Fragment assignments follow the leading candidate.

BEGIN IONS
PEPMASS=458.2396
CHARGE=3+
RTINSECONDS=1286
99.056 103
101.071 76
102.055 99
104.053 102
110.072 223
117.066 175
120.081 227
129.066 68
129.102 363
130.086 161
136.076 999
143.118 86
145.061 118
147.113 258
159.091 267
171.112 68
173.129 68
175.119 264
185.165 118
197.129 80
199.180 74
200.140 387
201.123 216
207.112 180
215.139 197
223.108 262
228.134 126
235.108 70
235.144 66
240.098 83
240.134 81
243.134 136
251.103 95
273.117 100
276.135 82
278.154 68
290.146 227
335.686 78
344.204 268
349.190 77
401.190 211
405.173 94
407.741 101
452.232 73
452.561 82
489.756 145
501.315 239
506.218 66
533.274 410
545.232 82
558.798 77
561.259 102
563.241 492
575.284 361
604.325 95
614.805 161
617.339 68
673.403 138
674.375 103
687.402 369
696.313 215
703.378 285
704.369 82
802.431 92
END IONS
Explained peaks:
y(1) 147.113
y(5) 674.375
y(8)³⁺ 349.190
y(9)²⁺ 558.798
y(1)-H2O 129.102
y(1)-NH3 130.086
b(2)-NH3 240.098
a(1) 101.071
precursor-H2O³⁺ 452.232
precursor-NH3³⁺ 452.561
imm(E) 102.055
Peptide matches:
1. QQAELEELERK: probable
Modifications: none; Molecular formula: C57H97N17O22; Calculated monoisotopic mass: 1371.6994 Da; Intensity explained: 13%; Bonds covered: 4 of 10; From protein: Uncharacterized protein (PSYICH_LOCUS8518, A0A9P0GG61); Order taken from the database: E4-E6, E7-R10

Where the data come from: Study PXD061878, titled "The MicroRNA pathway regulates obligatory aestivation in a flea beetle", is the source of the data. The sample was taken from Psylliodes chrysocephalus. Recorded for this sample: material: whole body, adult females (pool of 4). Digestion was done with trypsin. The mass spectrometer used was Q Exactive, with HCD as the fragmentation method.